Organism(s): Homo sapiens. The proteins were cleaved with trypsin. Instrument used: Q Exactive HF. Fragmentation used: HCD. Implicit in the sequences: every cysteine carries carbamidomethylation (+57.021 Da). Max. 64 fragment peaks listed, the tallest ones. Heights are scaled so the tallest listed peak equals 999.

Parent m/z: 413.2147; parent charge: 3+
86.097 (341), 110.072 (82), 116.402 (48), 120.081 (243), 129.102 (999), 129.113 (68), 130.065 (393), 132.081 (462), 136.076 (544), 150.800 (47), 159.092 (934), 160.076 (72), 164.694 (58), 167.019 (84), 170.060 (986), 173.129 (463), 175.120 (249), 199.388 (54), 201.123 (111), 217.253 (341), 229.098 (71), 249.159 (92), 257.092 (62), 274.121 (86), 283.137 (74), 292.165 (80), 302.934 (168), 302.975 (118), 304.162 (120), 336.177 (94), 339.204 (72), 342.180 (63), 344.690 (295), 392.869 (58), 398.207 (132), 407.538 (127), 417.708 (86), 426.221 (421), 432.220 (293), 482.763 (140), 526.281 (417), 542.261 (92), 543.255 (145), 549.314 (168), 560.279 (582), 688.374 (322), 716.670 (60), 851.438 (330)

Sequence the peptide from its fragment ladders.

Precursor record: m/z 413.2147 | charge 3+ | neutral mass 1236.622 Da.

y series, C-terminal residue first, counted from water plus a proton (19.018):
y1 175.120: +156.102 = R
y2 304.162: +129.042 = E
y3 432.220: +128.058 = Q
y4 560.279: +128.059 = Q
y5 688.374: +128.095 = K
y6 851.438: +163.064 = Y
Going from the last y ion to the whole peptide (MH+): 386.19 = unidentified residues

These singly charged ions give only part of the sequence: [386.19 Da]YKQQER.

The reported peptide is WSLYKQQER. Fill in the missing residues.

WSL weighs 386.195, for the gap of 386.19.
The whole peptide comes to 1236.625 Da, against 1236.622 measured.

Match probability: 99%
What each peak is: immonium L/I (86.097); immonium R (129.113); immonium Y (136.076); immonium W (159.092); internal SL-CO (173.129); y1+ (175.120); internal SL (201.123); b2+ (274.121); internal YK (292.165); y2+ (304.162); y5-NH3++ (336.177); y5++ (344.690); precursor-NH3+++ (407.538); y6-NH3++ (417.708); y6++ (426.221); y3+ (432.220); y7++ (482.763); y8++ (526.281); y4-NH3+ (543.255); y4+ (560.279); y5+ (688.374); y6+ (851.438)